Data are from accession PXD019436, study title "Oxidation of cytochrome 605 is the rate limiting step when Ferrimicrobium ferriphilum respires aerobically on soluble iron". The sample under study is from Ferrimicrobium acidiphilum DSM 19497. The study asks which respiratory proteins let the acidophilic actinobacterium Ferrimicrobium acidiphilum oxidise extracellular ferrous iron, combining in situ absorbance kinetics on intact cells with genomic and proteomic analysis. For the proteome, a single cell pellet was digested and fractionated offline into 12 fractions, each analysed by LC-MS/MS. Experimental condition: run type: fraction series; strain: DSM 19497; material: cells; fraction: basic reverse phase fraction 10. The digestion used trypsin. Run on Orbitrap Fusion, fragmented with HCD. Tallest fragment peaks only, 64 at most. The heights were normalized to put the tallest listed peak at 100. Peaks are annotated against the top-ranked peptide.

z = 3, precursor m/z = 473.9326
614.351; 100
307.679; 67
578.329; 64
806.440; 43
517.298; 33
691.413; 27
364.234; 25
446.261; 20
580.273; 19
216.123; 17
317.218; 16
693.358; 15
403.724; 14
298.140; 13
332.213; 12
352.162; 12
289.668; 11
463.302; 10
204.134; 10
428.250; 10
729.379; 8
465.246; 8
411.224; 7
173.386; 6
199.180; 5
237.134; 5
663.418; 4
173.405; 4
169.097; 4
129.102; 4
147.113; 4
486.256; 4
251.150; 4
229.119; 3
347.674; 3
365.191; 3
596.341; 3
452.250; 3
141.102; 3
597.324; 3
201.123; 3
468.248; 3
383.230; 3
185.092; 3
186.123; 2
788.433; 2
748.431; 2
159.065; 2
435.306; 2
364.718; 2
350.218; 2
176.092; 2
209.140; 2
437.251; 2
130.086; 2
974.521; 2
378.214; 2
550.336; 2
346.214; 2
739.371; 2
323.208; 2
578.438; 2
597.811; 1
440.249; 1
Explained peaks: 147.113: y1 +K | 204.134: y2 +G | 317.218: y3 +L | 446.261: y4 +E | 517.298: y5 +A | 614.351: y6 +P | 307.679: y6++ | 729.379: y7 +D | 365.191: y7++ | 364.234: b3 +IIH | 463.302: b4 +V | 578.329: b5 +D | 289.668: b5++ | 691.413: b6 +I | 346.214: b6++ | 806.440: b7 +D | 403.724: b7++ | 452.250: b8++ +P | 974.521: b9 +A | 129.102: y1-H2O | 130.086: y1-NH3 | 186.123: y2-H2O | 428.250: y4-H2O | 596.341: y6-H2O | 597.324: y6-NH3 | 788.433: b7-H2O | 199.180: a2 | 435.306: a4 | 550.336: a5 | 663.418: a6 | 141.102: PA-CO internal | 169.097: PA internal | 201.123: DI-CO internal | 209.140: HV-CO internal | 229.119: DI internal | 237.134: HV internal | 251.150: IH internal | 298.140: PAE internal | 350.218: IHV internal | 352.162: HVD internal | 411.224: PAEL internal | 465.246: IHVD internal | 468.248: PAELG internal
Best match: IIHVDIDPAELGK
Posterior probability: 99%
Modified residues: none; Chemical formula: C64H106N16O20; Monoisotopic mass: 1418.7769 Da; Source protein: Acetolactate synthase (ilvB1, A0A0D8FW45); Organism: Ferrimicrobium acidiphilum; Measured neutral mass: 1418.776 Da